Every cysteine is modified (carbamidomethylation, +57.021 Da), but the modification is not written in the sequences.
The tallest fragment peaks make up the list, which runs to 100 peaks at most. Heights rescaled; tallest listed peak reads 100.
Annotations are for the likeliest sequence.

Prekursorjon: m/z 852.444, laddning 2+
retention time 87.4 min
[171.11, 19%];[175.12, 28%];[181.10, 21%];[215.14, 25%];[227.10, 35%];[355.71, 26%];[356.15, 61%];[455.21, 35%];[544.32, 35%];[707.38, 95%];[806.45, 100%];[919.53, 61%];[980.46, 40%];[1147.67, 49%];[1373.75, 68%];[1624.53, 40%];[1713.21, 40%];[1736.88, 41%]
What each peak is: 175.12 is y1 | 227.10 is internal PE | 356.15 is internal PEE | 544.32 is y5 | 707.38 is y6 | 806.45 is y7 | 919.53 is y8 | 1147.67 is y10 | 1373.75 is y12
Ranking: {"GWSPEEVIVYAANLR": "99%"}
Mods: none | Explained intensity: 65% | Protein: Demethylmenaquinone methyltransferase (MMYC01_209823, A0A175VRC5) | Location: 328-342 | Precursor neutral mass: 1702.873 Da | Peptide ends: one end was not made by the enzyme | Residues whose order the peaks leave open: G1-S3, P4-E5, E6-V7, A11-L14

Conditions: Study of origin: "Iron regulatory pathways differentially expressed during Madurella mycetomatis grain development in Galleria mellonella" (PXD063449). Sample: Madurella mycetomatis. Recorded for this sample: strain: MM55; material: mycelia; treatment: iron limitation; time: 7 days; medium: iron-deplete yeast nitrogen base with glucose and glutamine, pH 6.5; extract: SDS lysate, FASP tryptic digest. The protease used was trypsin. The instrument in this experiment was Q Exactive; ions were fragmented by HCD.